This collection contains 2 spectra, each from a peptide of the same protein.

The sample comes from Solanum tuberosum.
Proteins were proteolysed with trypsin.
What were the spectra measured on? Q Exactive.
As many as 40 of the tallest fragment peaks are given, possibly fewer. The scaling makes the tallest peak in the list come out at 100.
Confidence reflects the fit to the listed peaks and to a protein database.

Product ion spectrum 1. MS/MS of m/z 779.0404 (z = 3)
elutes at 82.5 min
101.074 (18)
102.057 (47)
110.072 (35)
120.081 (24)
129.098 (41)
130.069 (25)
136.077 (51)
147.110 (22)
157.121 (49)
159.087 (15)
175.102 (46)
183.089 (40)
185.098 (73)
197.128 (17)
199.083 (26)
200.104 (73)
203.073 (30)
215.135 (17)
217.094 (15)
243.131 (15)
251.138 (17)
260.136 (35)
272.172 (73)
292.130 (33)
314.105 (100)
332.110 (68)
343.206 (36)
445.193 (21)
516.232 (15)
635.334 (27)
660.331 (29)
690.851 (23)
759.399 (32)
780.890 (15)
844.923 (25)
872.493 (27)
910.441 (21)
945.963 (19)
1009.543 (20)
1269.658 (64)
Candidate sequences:
- DSEIAMGAYQPYHLVTSEPAR | 0.99
Assigned peaks:
101.074 (18) <?>
102.057 (47) <Imm-E>
110.072 (35) <Imm-H>
120.081 (24) <?>
129.098 (41) <?>
130.069 (25) <?>
136.077 (51) <Imm-Y>
147.110 (22) <?>
157.121 (49) <?>
159.087 (15) <?>
175.102 (46) <?>
183.089 (40) <?>
185.098 (73) <?>
197.128 (17) <?>
199.083 (26) <?>
200.104 (73) <?>
203.073 (30) <?>
215.135 (17) <?>
217.094 (15) <?>
243.131 (15) <?>
251.138 (17) <?>
260.136 (35) <?>
272.172 (73) <?>
292.130 (33) <int(GAY)>
314.105 (100) <?>
332.110 (68) <b3>
343.206 (36) <y3>
445.193 (21) <b4>
516.232 (15) <b5>
635.334 (27) <y11^2>
660.331 (29) <y6>
690.851 (23) <y12-NH3^2>
759.399 (32) <y7>
780.890 (15) <y13^2>
844.923 (25) <y15^2>
872.493 (27) <?>
910.441 (21) <y16^2>
945.963 (19) <y17^2>
1009.543 (20) <y9>
1269.658 (64) <y11>

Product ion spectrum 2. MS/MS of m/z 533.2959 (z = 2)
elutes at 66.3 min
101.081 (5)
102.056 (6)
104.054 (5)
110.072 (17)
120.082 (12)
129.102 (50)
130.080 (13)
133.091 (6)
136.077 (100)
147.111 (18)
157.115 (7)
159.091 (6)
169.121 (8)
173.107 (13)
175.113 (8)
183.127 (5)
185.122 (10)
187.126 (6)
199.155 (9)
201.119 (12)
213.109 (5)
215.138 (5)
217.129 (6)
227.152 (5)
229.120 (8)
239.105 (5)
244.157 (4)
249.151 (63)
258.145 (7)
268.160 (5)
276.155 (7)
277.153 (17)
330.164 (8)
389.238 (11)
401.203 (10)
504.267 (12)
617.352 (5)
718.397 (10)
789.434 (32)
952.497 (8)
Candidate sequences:
- LYATIDLEK | 0.99
Assigned peaks:
101.081 (5) <?>
102.056 (6) <Imm-E>
104.054 (5) <?>
110.072 (17) <?>
120.082 (12) <?>
129.102 (50) <y1-H2O>
130.080 (13) <?>
133.091 (6) <?>
136.077 (100) <Imm-Y>
147.111 (18) <y1>
157.115 (7) <?>
159.091 (6) <?>
169.121 (8) <?>
173.107 (13) <?>
175.113 (8) <?>
183.127 (5) <?>
185.122 (10) <?>
187.126 (6) <?>
199.155 (9) <?>
201.119 (12) <?>
213.109 (5) <?>
215.138 (5) <int(TI)>
217.129 (6) <?>
227.152 (5) <?>
229.120 (8) <int(ID)>
239.105 (5) <?>
244.157 (4) <?>
249.151 (63) <?>
258.145 (7) <y2-H2O>
268.160 (5) <?>
276.155 (7) <y2>
277.153 (17) <b2>
330.164 (8) <int(TID)>
389.238 (11) <y3>
401.203 (10) <int(ATID)>
504.267 (12) <y4>
617.352 (5) <y5>
718.397 (10) <y6>
789.434 (32) <y7>
952.497 (8) <y8>

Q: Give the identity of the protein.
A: Phospholipase D (KY290_030492, A0ABQ7UNR5).

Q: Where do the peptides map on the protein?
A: LYATIDLEK (50-58), DSEIAMGAYQPYHLVTSEPAR (688-708).

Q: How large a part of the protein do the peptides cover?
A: They cover 4% of the protein, 30 of its 809 residues.